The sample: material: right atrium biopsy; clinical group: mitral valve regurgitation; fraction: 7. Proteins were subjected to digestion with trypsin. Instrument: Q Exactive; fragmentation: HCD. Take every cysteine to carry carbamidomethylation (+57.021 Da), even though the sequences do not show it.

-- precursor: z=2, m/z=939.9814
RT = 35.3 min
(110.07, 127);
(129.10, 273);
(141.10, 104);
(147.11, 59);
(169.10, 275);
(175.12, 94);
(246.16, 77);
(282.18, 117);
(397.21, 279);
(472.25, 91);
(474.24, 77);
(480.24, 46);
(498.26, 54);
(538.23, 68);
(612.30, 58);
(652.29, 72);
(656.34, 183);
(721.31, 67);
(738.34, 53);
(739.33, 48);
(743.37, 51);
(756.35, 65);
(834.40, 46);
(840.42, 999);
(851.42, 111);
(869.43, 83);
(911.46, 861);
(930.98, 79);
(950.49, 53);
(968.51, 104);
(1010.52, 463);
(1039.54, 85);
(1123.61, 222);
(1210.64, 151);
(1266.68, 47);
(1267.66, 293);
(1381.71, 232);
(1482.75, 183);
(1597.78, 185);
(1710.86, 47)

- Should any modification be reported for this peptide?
  Negative.

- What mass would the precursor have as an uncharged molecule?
  1877.948 Da, where the mass equals 2 times (m/z − 1.00728).

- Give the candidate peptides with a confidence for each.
  PALDTNGSLVAPSPSPEAR, 0.99

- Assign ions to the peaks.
  175.12: y1, 246.16: y2, 472.25: y4, 656.34: y6, 743.37: y7, 840.42: y8, 911.46: y9, 1010.52: y10, 1123.61: y11, 1210.64: y12, 1267.66: y13, 1381.71: y14, 1482.75: y15, 1597.78: y16, 1710.86: y17, 169.10: b2, 282.18: b3, 397.21: b4, 498.26: b5, 612.30: b6, 756.35: b8, 869.43: b9, 968.51: b10, 1039.54: b11, 480.24: b5-H2O, 652.29: b7-NH3, 738.34: b8-H2O, 739.33: b8-NH3, 851.42: b9-H2O, 950.49: b10-H2O, 141.10: a2, 930.98: precursor-H2O++

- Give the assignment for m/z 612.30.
  Ion b6 is the peak at m/z 612.30: the first 6 residues (PALDTN), charge 1+.

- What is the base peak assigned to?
  The ion y8 accounts for m/z 840.42: the last 8 residues (PSPSPEAR), charge 1+.

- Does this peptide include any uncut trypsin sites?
  It has none.

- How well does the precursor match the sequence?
  By calculation the m/z is 939.9814, which means an error of 0.0 ppm.